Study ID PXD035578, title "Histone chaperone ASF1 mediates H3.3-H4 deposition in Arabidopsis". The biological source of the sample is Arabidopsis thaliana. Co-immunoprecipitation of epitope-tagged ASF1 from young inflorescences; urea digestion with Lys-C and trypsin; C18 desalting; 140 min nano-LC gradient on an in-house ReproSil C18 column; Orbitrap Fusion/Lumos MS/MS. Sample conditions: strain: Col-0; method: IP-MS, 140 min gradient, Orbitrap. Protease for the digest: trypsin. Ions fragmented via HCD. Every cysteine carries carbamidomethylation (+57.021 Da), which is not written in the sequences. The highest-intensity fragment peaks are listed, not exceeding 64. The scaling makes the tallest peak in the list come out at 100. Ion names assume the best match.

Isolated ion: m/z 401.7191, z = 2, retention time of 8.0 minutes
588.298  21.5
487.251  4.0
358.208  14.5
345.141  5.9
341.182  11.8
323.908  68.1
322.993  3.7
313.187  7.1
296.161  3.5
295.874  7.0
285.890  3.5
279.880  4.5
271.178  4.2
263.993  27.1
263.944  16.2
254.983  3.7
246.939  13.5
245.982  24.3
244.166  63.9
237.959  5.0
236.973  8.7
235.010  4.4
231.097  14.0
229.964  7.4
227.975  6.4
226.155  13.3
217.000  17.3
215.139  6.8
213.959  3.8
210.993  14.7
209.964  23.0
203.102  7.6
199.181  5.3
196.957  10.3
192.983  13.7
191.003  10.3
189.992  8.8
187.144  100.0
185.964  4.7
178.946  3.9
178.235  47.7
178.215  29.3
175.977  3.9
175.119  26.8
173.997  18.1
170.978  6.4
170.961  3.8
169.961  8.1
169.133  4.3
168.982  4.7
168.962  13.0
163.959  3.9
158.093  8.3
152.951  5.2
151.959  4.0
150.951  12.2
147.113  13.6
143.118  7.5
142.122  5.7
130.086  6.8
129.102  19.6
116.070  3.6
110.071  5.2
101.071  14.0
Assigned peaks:
ion	m/z
y1	147.113
y2	244.166
y3	358.208
y4	487.251
y5	588.298
b2	215.139
y1-H2O	129.102
y1-NH3	130.086
y2-H2O	226.155
y3-NH3	341.182
a2	187.144
internal-TEN	345.141
Ranked matches:
1) TLTENPK, probability 98%
Chemical formula: C34H59N9O13; Mass error: +0.5 ppm; Bonds covered: 5 of 6; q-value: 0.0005; Observed mass: 801.424 Da; Residues the ladder does not order: T1-L2